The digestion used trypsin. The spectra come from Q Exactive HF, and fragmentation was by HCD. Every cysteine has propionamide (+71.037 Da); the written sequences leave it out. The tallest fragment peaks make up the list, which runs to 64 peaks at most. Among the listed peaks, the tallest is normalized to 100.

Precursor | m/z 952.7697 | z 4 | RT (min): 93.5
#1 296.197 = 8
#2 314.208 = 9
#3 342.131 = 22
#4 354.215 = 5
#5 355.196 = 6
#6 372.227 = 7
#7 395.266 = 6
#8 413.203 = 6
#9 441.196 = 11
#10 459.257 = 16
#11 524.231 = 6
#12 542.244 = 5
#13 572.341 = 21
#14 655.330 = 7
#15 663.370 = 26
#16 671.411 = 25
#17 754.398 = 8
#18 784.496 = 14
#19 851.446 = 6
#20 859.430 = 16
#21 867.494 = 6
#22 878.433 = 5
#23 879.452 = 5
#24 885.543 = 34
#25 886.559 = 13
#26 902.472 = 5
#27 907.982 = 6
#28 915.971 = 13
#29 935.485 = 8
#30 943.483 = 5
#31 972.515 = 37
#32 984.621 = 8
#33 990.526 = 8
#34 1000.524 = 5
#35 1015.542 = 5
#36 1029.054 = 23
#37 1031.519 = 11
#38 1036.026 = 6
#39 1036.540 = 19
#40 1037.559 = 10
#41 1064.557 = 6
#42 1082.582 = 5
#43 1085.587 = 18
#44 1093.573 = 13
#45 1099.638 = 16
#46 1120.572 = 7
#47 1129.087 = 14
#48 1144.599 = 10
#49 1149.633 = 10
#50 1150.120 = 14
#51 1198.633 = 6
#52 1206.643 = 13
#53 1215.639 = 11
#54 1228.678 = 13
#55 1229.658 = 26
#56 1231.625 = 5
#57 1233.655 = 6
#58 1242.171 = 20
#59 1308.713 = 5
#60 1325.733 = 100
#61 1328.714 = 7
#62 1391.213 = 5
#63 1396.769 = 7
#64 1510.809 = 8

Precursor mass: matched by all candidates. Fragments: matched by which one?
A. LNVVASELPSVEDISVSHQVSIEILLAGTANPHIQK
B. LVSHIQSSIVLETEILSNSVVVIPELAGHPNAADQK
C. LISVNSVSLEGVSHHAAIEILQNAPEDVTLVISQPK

C fits best.

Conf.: almost certain
Labelled peaks: y12 at 1325.733, b19²⁺ at 972.515, y8 at 885.543, y12²⁺ at 663.370, y6 at 671.411, b20²⁺ at 1029.054, internal PED at 342.131, y5 at 572.341, b24²⁺ at 1242.171, b21²⁺ at 1085.587, y10 at 1099.638, y4 at 459.257, y7 at 784.496, y11 at 1228.678, b23²⁺ at 1206.643, internal PEDV at 441.196, b22²⁺ at 1149.633, b3 at 314.208, y9 at 984.621, b3-H2O at 296.197, y14 at 1510.809, y13 at 1396.769, internal PEDVTL at 655.330, y3 at 372.227, y3-NH3 at 355.196, b17²⁺ at 851.446, b18²⁺ at 907.982, b24-NH3²⁺ at 1233.655, b4-H2O at 395.266, b11-NH3 at 1082.582, internal PEDVT at 542.244, y3-H2O at 354.215, y12-NH3 at 1308.713